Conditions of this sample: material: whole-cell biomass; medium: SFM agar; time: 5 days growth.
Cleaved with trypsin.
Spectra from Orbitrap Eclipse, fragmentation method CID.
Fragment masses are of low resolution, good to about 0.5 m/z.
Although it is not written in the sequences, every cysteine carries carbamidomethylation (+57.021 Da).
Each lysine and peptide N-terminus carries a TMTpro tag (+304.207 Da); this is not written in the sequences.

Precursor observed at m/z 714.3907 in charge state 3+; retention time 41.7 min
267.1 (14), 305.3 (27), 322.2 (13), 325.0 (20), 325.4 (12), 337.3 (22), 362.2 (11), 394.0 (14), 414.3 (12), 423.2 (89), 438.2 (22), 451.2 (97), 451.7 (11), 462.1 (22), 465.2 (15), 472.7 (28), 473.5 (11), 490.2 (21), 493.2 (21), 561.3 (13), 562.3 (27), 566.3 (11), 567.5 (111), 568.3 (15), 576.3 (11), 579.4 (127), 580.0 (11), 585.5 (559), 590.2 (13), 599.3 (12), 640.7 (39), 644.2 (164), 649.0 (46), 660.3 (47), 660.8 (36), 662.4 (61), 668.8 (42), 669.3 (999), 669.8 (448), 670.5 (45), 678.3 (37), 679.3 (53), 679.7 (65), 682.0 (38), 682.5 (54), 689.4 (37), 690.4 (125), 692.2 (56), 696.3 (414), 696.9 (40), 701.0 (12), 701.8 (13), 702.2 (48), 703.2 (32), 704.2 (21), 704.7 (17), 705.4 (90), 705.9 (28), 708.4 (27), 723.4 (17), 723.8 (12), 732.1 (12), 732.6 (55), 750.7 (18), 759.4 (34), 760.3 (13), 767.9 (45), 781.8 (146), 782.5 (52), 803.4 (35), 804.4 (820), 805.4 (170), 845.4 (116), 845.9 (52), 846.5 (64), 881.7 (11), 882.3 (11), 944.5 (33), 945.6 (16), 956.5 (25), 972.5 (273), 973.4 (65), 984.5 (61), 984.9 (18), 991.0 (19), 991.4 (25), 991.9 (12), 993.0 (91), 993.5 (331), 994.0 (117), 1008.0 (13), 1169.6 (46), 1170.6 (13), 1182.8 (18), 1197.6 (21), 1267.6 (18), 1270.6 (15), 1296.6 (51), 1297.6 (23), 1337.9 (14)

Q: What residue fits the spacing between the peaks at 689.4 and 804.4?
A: The residue mass of aspartate (D) is 115.0, which matches the gap of 115.0.

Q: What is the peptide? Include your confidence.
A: GQQADPAPQVHEQK (confidence 99%)

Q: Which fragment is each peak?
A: [(423.2, "y4++"), (451.2, "y1"), (472.7, "y5++"), (490.2, "b2"), (562.3, "y2-NH3"), (579.4, "y2"), (585.5, "y7++"), (649.0, "b10++"), (669.3, "y9++"), (689.4, "b4"), (690.4, "y3-H2O"), (781.8, "b12++"), (804.4, "b5"), (805.4, "b5 M+1"), (845.4, "y4"), (845.9, "b13++"), (944.5, "y5"), (945.6, "y5 M+1"), (972.5, "b7"), (973.4, "b7 M+1"), (1169.6, "y7"), (1170.6, "y7 M+1"), (1197.6, "b9"), (1296.6, "b10"), (1297.6, "b10 M+1")]